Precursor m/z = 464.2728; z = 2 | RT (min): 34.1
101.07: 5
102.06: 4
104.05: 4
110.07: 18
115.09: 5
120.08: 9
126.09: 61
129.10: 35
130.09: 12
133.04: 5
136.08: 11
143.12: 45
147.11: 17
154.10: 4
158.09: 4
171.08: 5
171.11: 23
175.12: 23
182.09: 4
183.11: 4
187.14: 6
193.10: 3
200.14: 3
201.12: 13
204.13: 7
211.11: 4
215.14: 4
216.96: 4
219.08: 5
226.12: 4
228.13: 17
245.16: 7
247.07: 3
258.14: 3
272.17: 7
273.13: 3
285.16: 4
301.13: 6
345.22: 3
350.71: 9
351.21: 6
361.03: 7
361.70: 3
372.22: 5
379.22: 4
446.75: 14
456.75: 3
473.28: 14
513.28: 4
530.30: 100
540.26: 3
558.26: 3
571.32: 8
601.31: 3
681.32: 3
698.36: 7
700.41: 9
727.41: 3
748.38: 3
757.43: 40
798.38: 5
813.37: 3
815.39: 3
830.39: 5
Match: not identified
Measured neutral mass: 926.531 Da

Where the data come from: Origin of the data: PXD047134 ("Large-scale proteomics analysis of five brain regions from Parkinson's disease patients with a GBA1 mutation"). Biological source: Homo sapiens. Tissue lysed in 5% SDS, S-Trap digestion with trypsin, nanoUPLC C18 (T3 HSS) 150 min gradient, Q Exactive HFX, data-dependent acquisition Top20. Conditions of this sample: material: brain tissue; clinical group: idiopathic Parkinson's disease. Enzyme used for proteolysis: trypsin. Fragmentation method: HCD.